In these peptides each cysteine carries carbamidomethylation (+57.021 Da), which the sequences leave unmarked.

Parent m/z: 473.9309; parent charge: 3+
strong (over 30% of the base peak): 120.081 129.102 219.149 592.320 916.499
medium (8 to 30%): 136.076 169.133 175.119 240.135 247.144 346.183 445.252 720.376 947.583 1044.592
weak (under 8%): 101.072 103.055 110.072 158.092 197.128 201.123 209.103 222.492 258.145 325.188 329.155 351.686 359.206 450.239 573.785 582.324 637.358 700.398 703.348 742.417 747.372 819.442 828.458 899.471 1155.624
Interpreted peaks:
- y1, 175.119
- y3, 346.183
- y4, 445.252
- y5, 592.320
- y6, 720.376
- y7, 819.442
- y8, 916.499
- y9, 1044.592
- b2, 247.144
- b6, 700.398
- b7, 828.458
- y1-NH3, 158.092
- y3-NH3, 329.155
- y6-NH3, 703.348
- y8-NH3, 899.471
- y8-NH3^2, 450.239
- y10-H2O, 1155.624
- a2, 219.149
- internal PV-CO, 169.133
- internal PV, 197.128
- internal EK-H2O, 240.135
- internal EK, 258.145
- internal PVQ, 325.188
- imm. Q, 101.072
- imm. F, 120.081
Potential peptides: {"FVEKPVQFVGNR": 0.99}
Modified residues: none | Molecular formula: C66H102N18O17 | Matched intensity: 79% | Backbone bonds with an ion: 9 of 11 | Neutral mass: 1418.771 Da

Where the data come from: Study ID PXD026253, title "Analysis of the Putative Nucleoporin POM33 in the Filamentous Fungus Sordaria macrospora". Sample species: Sordaria macrospora. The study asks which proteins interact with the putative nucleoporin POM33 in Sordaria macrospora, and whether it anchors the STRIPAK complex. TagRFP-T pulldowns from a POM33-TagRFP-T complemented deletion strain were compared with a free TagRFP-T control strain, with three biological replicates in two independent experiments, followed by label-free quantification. Experimental condition: material: mycelium; medium: biomalt maize medium (BMM), liquid; time: 3 days growth; extract: anti-TagRFP-T pulldown, in-gel tryptic digest. The proteins underwent trypsin digestion. Acquisition instrument: Q Exactive HF. Multiply charged fragments may be listed at their singly charged m/z, since the data were charge-deconvoluted.